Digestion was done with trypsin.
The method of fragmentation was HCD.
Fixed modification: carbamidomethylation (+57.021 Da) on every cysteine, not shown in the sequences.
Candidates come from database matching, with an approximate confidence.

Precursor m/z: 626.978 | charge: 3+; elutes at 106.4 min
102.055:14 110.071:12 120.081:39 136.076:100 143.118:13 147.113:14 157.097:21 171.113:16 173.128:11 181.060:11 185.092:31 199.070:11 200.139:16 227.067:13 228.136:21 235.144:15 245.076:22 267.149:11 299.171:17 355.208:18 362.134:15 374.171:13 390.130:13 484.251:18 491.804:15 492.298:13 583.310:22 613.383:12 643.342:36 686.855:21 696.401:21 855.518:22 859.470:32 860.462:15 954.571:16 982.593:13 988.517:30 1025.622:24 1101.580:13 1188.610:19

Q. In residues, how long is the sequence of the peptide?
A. It has 16 residues.

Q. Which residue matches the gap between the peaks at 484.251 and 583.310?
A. Gap 99.059: valine (V), residue mass 99.068.

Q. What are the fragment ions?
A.
147.113 → y1 +K
355.208 → y3 +HA
484.251 → y4 +E
583.310 → y5 +V
696.401 → y6 +L
859.470 → y7 +Y
988.517 → y8 +E
1101.580 → y9 +L
1188.610 → y10 +S
643.342 → y11++ +P
686.855 → y12++ +S
245.076 → b2 +ED
200.139 → y2-H2O
227.067 → b2-H2O
390.130 → b3-H2O
102.055 → a1
157.097 → int. SP-CO
185.092 → int. SP
110.071 → H immonium
136.076 → Y immonium

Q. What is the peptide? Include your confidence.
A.
* EDYVSPSLEYLVEHAK	0.99

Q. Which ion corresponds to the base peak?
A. For m/z 136.076, the assignment is Y immonium: the immonium ion of tyrosine.